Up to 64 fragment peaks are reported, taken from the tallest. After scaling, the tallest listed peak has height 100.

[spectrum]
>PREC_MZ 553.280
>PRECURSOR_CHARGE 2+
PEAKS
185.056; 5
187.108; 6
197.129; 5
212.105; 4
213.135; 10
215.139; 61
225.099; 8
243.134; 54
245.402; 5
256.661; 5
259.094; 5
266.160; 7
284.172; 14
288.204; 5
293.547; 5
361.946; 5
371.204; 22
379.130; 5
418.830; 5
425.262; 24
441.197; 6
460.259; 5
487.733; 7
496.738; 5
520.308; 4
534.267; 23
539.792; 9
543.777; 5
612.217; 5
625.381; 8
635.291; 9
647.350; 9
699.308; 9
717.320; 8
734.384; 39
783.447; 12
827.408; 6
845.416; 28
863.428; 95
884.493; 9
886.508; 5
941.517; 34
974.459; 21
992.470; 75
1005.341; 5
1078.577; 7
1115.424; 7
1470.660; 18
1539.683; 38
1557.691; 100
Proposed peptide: IEESLYSHK
Confidence: confident, 99%
Alternative assignments: nothing close
Modifications: none
Theoretical neutral mass: 1104.5451 Da
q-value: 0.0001
Taxon: Saccharomyces cerevisiae
Observed mass: 1104.545 Da
Peak annotations: y7 863.428, y8 992.470, a2 215.139, b2 243.134, y6 734.384, y7-H2O 845.416, y4 534.267, y3 371.204, y8-H2O 974.459, y2 284.172, y5 647.350, internal SH 225.099, y8-H2O++ 487.733, y2-H2O 266.160, b4-H2O 441.197, y8++ 496.738, internal EE 259.094

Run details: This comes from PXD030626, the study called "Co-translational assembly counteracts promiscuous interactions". This one is from Saccharomyces cerevisiae. Sample details: material: affinity pull-down eluate. The digestion used trypsin. The data come from Orbitrap Fusion Lumos. Fragment m/z values are singly charged equivalents where a charge could be assigned, and as recorded otherwise.